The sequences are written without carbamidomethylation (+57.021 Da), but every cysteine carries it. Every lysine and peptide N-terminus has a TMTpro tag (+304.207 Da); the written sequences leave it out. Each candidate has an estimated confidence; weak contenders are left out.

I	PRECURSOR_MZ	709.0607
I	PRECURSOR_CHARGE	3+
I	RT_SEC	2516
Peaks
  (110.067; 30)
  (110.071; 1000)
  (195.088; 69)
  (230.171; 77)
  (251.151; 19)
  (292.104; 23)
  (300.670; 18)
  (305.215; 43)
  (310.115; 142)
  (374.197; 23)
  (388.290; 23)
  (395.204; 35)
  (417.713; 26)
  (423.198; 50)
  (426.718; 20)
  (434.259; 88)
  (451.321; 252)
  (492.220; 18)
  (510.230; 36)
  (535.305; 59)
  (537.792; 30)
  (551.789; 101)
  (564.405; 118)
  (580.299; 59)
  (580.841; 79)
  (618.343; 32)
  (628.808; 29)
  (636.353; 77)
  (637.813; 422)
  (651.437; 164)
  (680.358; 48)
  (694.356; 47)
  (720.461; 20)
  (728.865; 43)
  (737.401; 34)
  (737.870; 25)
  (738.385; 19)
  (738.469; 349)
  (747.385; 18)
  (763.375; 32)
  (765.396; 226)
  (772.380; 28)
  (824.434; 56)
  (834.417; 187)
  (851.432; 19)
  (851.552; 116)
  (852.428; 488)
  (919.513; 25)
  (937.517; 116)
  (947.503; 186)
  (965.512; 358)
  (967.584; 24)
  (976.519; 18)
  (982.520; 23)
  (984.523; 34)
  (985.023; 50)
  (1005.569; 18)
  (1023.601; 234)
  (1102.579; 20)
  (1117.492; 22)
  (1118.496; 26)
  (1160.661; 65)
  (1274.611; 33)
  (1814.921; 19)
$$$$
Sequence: ETTESLHGDISSLK, 0.99
Modifications: only the fixed ones; Matched intensity: 87%; Backbone bonds with an ion: 13 of 13; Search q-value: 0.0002; Precursor neutral mass: 2124.160 Da
Interpreted peaks:
110.071,Imm-H
195.088,int. HG
251.151,int. LH
305.215,intact tag
310.115,int. HGD
395.204,int. SLHG
423.198,int. LHGD
434.259,b1
451.321,y1
535.305,b2
551.789,b7++
564.405,y2
580.299,b8++
618.343,b3-H2O
628.808,b9-H2O++
636.353,b3
637.813,b9++
651.437,y3
694.356,b10++
720.461,y4-H2O
728.865,b11-H2O++
737.401,a4
737.870,b11++
738.469,y4
747.385,b4-H2O
765.396,b4
772.380,b12-H2O++
824.434,a5
834.417,b5-H2O
851.552,y5
852.428,b5
937.517,a6
947.503,b6-H2O
965.512,b6
1023.601,y7
1102.579,b7
1160.661,y8
1274.611,b9

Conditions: Material from Homo sapiens was analysed. The digest was prepared with trypsin. Fragmentation technique: HCD.